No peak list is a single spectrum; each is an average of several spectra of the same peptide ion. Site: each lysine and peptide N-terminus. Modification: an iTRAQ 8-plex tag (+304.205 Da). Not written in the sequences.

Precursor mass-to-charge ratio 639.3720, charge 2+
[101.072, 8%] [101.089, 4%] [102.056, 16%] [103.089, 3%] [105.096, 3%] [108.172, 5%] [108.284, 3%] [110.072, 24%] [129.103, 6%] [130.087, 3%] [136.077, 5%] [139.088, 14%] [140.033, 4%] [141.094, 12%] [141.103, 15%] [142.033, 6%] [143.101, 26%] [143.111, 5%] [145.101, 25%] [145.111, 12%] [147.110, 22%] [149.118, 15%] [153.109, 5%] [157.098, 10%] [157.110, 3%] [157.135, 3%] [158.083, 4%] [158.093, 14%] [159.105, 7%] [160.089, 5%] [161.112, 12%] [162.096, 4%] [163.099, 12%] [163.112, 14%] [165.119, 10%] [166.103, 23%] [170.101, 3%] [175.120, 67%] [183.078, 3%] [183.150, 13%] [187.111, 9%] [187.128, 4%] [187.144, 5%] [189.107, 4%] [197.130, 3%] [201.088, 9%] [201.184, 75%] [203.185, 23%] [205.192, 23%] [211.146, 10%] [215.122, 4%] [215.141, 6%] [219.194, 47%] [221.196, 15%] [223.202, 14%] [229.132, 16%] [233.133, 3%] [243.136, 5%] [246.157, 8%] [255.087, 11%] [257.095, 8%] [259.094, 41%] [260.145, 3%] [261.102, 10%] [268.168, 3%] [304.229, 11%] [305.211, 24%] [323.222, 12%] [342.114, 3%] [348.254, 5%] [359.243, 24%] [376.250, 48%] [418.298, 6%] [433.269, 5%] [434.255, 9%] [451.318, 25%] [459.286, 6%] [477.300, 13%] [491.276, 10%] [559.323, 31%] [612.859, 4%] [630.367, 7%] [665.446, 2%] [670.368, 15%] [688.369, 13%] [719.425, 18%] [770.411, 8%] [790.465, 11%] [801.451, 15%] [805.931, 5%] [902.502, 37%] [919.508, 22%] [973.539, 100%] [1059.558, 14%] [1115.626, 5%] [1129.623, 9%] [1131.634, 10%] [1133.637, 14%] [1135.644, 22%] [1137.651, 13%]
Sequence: ATLEAEIAR - 99%
Molecular formula: C48[13C]7H96N15[15N]O18 | Intensity explained: 29% | Species: Escherichia coli | Residues whose order the peaks leave open: none
Fragment annotation:
immonium E	102.056
y1-18	157.110
y1-17	158.093
y1	175.120
y2-17	229.132
y2	246.157
whole tag	305.211
a1	348.254
y3	359.243
b1	376.250
b2-18	459.286
b2	477.300
y5	559.323
precursor-18^2+	630.367
y6	688.369
b4	719.425
b5	790.465
y7	801.451
y8	902.502
b6	919.508

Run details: This one is from Escherichia coli. Method used for fragmentation: HCD.